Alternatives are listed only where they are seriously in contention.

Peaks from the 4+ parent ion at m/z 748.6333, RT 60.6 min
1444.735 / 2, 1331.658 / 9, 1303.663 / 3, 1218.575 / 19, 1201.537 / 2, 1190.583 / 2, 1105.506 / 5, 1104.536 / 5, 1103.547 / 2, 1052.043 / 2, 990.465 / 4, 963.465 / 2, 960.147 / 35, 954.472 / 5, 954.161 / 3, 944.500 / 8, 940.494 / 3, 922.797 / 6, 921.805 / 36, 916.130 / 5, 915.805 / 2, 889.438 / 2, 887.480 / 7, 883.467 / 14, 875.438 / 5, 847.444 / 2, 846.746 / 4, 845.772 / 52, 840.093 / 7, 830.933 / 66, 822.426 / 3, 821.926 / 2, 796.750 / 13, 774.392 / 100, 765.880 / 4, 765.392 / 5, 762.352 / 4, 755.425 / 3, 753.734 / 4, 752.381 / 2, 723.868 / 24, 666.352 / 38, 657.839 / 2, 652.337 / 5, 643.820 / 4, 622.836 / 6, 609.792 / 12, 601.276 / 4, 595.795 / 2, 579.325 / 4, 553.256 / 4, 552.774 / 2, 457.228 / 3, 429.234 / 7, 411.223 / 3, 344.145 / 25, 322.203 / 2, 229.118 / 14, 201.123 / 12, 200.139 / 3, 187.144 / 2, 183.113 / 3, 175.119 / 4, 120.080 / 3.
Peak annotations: {"immonium F": 120.080, "y1": 175.119, "a2": 201.123, "b2": 229.118, "y5^2": 322.203, "b3": 344.145, "a4": 429.234, "b4": 457.228, "b9^2": 552.774, "y10^2": 579.325, "b10-NH3^2": 601.276, "b10^2": 609.792, "y11^2": 622.836, "y12-NH3^2": 657.839, "y12^2": 666.352, "y13^2": 723.868, "y20^3": 753.734, "y6-NH3": 755.425, "y14-H2O^2": 765.392, "y14-NH3^2": 765.880, "y14^2": 774.392, "y21^3": 796.750, "y15-H2O^2": 821.926, "y15-NH3^2": 822.426, "y15^2": 830.933, "y22^3": 845.772, "y23^3": 883.467, "y16^2": 887.480, "b7": 889.438, "y24^3": 921.805, "y8-NH3": 940.494, "y17^2": 944.500, "y25^3": 960.147, "y19^2": 1052.043, "b9": 1104.536, "a10": 1190.583, "b10-NH3": 1201.537, "b10": 1218.575, "a11": 1303.663, "b11": 1331.658, "b12": 1444.735}
Best hit: IDDIFERSQNIITDSSSLNAEAIRQR (very high)
Modified residues: none
Monoisotopic mass: 2990.5057 Da
Mass error: -0.5 ppm
Intensity explained: 87%
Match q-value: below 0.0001
From protein: Spectrin beta chain, non-erythrocytic 1 (Sptbn1, Q62261)
Organism: Mus musculus
Measured neutral mass: 2990.504 Da
Order taken from the database: S8-Q9, S17-E21, A22-Q25

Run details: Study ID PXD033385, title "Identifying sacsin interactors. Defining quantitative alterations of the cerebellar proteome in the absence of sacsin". Organisms in this study: Homo sapiens and Mus musculus. Recorded for this sample: strain: C57BL/6; material: cerebellum; genotype: Sacs knockout; extract: whole tissue lysate (8 M urea); method: Orbitrap Exploris 480. The digestion used trypsin. How were the ions fragmented? By HCD.